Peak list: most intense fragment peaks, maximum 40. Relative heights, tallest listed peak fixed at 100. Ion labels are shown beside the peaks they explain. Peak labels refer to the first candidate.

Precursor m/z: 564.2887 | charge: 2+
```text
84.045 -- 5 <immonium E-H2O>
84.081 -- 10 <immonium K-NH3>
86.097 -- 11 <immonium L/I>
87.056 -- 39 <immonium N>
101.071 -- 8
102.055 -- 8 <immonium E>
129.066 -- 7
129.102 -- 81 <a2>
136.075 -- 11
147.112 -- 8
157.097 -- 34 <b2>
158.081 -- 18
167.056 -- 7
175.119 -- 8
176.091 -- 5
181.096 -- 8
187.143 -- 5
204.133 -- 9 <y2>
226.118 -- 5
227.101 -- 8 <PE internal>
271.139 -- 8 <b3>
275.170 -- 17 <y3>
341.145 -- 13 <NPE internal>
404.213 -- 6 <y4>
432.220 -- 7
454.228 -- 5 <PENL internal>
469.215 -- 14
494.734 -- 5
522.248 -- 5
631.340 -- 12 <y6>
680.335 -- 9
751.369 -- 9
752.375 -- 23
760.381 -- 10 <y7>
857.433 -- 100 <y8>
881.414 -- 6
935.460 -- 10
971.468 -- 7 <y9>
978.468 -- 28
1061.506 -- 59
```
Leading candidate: GVNPENLEAKG
Est. probability: 0.99
Runners-up: nothing close
PTMs: none | Theoretical neutral mass: 1126.5619 Da | Mass error: +0.9 ppm | Explained intensity: 59% | Cleavages seen: 7 of 10 | Termini: one end was not made by the enzyme

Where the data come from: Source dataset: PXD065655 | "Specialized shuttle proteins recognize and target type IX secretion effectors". The specimen is from Flavobacterium johnsoniae. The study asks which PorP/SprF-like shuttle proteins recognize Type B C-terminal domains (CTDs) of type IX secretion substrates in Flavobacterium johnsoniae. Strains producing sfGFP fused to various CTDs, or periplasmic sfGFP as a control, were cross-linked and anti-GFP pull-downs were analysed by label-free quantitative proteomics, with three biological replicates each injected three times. Conditions of this sample: strain: CJ1827 (streptomycin-resistant derivative of ATCC 17061); material: cell lysate; medium: Casitone Yeast Extract (CYE); extract: anti-GFP co-immunoprecipitation after DSSO cross-linking. The protease here was trypsin. The measurements were made on Q Exactive Plus. Charge deconvolution was applied to those fragments whose charge was readable.